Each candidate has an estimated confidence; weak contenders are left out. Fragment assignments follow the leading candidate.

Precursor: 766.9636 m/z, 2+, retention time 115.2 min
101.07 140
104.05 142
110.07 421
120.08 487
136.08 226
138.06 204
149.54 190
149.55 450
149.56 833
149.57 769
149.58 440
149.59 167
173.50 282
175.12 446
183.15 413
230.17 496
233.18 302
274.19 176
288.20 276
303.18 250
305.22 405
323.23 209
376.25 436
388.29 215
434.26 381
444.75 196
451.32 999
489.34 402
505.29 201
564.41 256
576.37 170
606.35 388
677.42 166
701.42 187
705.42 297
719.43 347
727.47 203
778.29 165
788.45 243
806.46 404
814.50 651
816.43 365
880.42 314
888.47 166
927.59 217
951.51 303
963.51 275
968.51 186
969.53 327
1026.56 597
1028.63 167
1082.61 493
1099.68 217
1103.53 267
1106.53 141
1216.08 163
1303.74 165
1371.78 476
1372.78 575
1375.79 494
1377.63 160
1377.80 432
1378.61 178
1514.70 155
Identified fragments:
Y immonium	136.08
tag ion	305.22
b1	434.26
y1	451.32
b2	505.29
y2	564.41
b3	606.35
b4-18	701.42
b4	719.43
y3	727.47
b5-18	788.45
b5	806.46
y4	814.50
y5	927.59
b6-18	951.51
b6	969.53
y6	1028.63
b7	1082.61
y7	1099.68
Peptide: [+304.2071]-EATISYIK[+304.2071] (prob. 99%)
Modifications: a TMTpro tag on the N-terminus and a TMTpro tag on K8
Molecular formula: C58[13C]14H119N11[15N]4O20
Precursor mass error: +1.3 ppm
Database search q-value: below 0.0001
Order not fixed by the main ion series: none

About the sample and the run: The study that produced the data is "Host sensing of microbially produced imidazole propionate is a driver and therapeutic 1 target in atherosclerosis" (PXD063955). Derived from Mus musculus. Digestion enzyme: trypsin. Setup: Orbitrap Fusion, HCD.